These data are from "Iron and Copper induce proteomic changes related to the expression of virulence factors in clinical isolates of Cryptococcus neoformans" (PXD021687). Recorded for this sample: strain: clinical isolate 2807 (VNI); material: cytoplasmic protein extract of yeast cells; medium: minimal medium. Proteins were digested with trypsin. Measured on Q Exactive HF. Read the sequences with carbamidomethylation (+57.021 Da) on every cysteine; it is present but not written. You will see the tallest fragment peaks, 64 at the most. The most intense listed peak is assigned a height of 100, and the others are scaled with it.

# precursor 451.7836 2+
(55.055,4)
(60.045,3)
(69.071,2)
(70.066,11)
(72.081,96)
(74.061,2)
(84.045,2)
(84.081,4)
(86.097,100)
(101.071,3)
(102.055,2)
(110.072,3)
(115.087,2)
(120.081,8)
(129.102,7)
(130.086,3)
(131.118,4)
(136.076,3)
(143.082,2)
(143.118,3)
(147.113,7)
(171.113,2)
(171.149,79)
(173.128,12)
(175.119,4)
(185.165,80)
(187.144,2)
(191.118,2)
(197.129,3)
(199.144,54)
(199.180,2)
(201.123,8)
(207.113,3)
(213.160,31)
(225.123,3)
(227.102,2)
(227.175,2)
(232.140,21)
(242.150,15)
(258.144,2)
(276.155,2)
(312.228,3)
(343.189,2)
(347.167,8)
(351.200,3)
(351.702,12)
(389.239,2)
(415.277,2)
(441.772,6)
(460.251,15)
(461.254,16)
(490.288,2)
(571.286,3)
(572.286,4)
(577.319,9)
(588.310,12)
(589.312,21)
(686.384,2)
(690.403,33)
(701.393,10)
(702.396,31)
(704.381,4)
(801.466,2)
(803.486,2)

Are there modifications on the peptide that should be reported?
None.

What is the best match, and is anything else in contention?
VILSTLEK
Probability: 99%
Next best: none

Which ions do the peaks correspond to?
60.045: imm(S)
72.081: imm(V)
74.061: imm(T)
84.045: imm(E-H2O)
84.081: imm(K-NH3)
86.097: imm(L/I)
102.055: imm(E)
129.102: y(1)-H2O
130.086: y(1)-NH3
147.113: y(1)
173.128: int LS-CO
185.165: a(2)
199.180: int IL-CO
201.123: int LS
213.160: b(2)
227.175: int IL
258.144: y(2)-H2O
276.155: y(2)
389.239: y(3)
490.288: y(4)
577.319: y(5)
690.403: y(6)
803.486: y(7)

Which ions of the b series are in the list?
b2.

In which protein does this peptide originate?
precorrin-2 dehydrogenase (CNAG_07796, J9VJ05), residues 710 to 717.